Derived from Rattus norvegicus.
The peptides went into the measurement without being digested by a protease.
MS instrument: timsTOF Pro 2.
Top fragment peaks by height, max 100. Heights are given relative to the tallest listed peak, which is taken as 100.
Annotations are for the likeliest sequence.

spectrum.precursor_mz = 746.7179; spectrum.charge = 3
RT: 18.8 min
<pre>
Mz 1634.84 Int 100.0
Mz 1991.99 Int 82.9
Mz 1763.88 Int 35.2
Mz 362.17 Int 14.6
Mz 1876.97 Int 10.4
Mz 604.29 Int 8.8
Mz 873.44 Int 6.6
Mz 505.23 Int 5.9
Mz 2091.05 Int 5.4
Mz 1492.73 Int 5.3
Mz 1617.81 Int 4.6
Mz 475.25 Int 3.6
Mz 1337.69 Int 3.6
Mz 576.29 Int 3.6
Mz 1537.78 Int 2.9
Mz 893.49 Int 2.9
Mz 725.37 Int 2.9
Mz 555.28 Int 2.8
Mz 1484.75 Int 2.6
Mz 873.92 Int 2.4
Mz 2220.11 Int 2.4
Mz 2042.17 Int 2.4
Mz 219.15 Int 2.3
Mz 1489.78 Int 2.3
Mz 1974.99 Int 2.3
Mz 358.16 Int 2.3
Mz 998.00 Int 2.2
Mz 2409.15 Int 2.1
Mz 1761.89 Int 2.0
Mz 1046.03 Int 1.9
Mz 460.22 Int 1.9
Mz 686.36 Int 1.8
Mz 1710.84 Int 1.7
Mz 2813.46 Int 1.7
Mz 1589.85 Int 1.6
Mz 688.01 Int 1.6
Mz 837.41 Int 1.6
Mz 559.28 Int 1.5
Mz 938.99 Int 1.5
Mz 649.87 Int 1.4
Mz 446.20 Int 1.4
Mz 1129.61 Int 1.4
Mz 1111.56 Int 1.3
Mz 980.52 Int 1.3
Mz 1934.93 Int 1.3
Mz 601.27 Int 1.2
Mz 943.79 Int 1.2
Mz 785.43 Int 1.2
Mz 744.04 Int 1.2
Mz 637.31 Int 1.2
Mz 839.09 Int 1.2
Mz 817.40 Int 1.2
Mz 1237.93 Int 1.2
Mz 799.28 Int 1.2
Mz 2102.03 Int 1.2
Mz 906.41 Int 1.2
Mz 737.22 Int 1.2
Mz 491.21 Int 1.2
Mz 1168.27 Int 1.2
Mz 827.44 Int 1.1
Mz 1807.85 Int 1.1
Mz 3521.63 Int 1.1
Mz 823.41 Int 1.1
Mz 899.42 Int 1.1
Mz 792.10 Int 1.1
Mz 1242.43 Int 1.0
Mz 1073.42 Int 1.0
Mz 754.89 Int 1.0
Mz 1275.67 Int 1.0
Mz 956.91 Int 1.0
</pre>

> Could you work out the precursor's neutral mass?
That works out to 2237.132 Da: (m/z − 1.00728) × 3.

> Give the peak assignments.
| m/z | ion |
|---|---|
| 980.52 | y(8) |
| 555.28 | y(9)++ +E |
| 1337.69 | y(11) +ID |
| 1537.78 | y(13) +TV |
| 1634.84 | y(14) +P |
| 1763.88 | y(15) +E |
| 1876.97 | y(16) +L |
| 938.99 | y(16)++ |
| 1991.99 | y(17) +D |
| 2091.05 | y(18) +V |
| 1046.03 | y(18)++ |
| 362.17 | b(3) +FVD |
| 475.25 | b(4) +L |
| 604.29 | b(5) +E |
| 1617.81 | y(14)-NH3 |
| 873.44 | y(15)-H2O++ |
| 873.92 | y(15)-NH3++ |
| 1974.99 | y(17)-NH3 |
| 1111.56 | b(10)-H2O |
| 827.44 | b(15)-H2O++ |
| 576.29 | a(5) |
| 358.16 | int. DLE |

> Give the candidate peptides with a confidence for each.
FVDLEPTVIDEVRTGTYRQ
Reliability: confident

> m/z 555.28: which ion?
m/z 555.28 is identified as y(9)++, representing the last 9 residues (EVRTGTYRQ), charge 2+.